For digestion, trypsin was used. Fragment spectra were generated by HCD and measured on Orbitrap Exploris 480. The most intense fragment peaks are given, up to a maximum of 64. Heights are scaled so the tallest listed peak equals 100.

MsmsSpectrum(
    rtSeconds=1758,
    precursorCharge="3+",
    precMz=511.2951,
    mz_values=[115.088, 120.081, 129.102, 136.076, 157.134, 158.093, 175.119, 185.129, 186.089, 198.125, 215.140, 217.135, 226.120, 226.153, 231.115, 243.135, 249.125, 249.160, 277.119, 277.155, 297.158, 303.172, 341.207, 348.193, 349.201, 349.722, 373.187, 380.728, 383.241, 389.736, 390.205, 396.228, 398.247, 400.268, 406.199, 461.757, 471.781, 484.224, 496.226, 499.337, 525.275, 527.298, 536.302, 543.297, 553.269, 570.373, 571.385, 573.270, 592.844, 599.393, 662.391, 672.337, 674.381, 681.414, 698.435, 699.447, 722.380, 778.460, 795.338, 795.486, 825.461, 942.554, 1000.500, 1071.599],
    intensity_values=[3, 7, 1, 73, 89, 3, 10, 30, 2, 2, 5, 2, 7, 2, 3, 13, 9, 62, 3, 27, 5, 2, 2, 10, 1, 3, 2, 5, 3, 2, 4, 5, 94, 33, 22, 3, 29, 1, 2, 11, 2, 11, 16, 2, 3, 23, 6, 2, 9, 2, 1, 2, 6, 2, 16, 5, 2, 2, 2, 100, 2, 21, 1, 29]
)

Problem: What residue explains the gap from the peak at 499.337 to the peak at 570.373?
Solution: Measured gap 71.036 versus residue mass 71.037: a match to alanine (A).

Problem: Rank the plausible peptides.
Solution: AIYIEFPQAVPKR
How sure: confident, 99%

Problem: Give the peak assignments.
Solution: 120.081 is immonium F | 136.076 is immonium Y | 157.134 is a2 | 158.093 is y1-NH3 | 175.119 is y1 | 185.129 is b2 | 198.125 is PQ-CO internal | 215.140 is IE-CO internal | 226.120 is PQ internal | 243.135 is IE internal | 249.125 is EF-CO internal | 249.160 is IY-CO internal | 277.119 is EF internal | 277.155 is IY internal | 297.158 is PQA internal | 341.207 is y6-NH3++ | 348.193 is b3 | 349.722 is y6++ | 373.187 is FPQ internal | 383.241 is y3-NH3 | 389.736 is y7-NH3++ | 390.205 is IEF internal | 396.228 is PQAV internal | 398.247 is y7++ | 400.268 is y3 | 406.199 is YIE internal | 471.781 is y8++ | 499.337 is y4 | 527.298 is y9-H2O++ | 536.302 is y9++ | 553.269 is YIEF internal | 570.373 is y5 | 592.844 is y10++ | 674.381 is y11++ | 698.435 is y6 | 778.460 is y7-NH3 | 795.486 is y7 | 942.554 is y8 | 1071.599 is y9

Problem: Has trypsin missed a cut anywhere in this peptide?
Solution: Yes; the enzyme missed 1, after K12.

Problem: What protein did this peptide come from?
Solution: 4Fe-4S dicluster domain-containing protein (GFC01_12465, A0A6N7ISM0, Desulfofundulus thermobenzoicus), residues 271 to 283; number of other genes with the same peptide: 2.

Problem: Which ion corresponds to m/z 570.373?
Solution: m/z 570.373 is labelled y5, which refers to the last 5 residues (AVPKR), charge 1+.